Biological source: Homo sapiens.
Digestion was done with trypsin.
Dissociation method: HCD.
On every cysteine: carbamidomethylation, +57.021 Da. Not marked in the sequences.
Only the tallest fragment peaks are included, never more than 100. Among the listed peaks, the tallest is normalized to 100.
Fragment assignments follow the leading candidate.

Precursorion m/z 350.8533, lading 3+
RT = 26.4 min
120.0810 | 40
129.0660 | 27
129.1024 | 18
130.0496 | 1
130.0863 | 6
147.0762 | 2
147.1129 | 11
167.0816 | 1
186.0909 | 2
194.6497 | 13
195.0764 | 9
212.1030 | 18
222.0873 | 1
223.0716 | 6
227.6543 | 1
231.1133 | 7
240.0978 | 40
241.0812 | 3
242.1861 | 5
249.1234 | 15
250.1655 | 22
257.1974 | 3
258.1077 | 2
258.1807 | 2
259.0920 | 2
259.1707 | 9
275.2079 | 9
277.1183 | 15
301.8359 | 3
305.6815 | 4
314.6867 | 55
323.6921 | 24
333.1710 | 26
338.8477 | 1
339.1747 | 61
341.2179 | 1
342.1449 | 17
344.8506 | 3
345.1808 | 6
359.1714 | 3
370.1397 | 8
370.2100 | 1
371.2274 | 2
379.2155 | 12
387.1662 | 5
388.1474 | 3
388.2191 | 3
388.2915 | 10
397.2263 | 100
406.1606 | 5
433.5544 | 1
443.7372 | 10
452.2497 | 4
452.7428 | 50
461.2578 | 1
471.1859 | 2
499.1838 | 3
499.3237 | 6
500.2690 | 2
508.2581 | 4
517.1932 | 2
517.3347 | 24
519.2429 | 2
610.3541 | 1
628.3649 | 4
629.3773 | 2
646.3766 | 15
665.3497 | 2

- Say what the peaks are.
  * 120.0810 = F immonium
* 129.1024 = y1-H2O
* 130.0863 = y1-NH3
* 147.1129 = y1
* 194.6497 = y3 2+
* 240.0978 = b2-H2O
* 241.0812 = b2-NH3
* 242.1861 = internal LK
* 249.1234 = internal FE-CO
* 250.1655 = y4-H2O 2+
* 257.1974 = y2-H2O
* 258.1077 = b2
* 258.1807 = y2-NH3
* 259.0920 = internal EE
* 259.1707 = y4 2+
* 275.2079 = y2
* 277.1183 = internal FE
* 314.6867 = y5-H2O 2+
* 323.6921 = y5 2+
* 344.8506 = parent-H2O 3+
* 345.1808 = parent-NH3 3+
* 371.2274 = internal ELK
* 387.1662 = b3-H2O
* 388.1474 = b3-NH3
* 388.2191 = y6-H2O 2+
* 388.2915 = y3
* 397.2263 = y6 2+
* 406.1606 = internal FEE
* 452.2497 = y7-H2O 2+
* 452.7428 = y7-NH3 2+
* 461.2578 = y7 2+
* 499.3237 = y4-H2O
* 500.2690 = internal EELK
* 517.1932 = b4-NH3
* 517.3347 = y4
* 519.2429 = internal FEEL
* 628.3649 = y5-H2O
* 646.3766 = y5

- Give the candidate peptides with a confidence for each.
  EQFEELKK
Confidence: 0.99
Could also be: -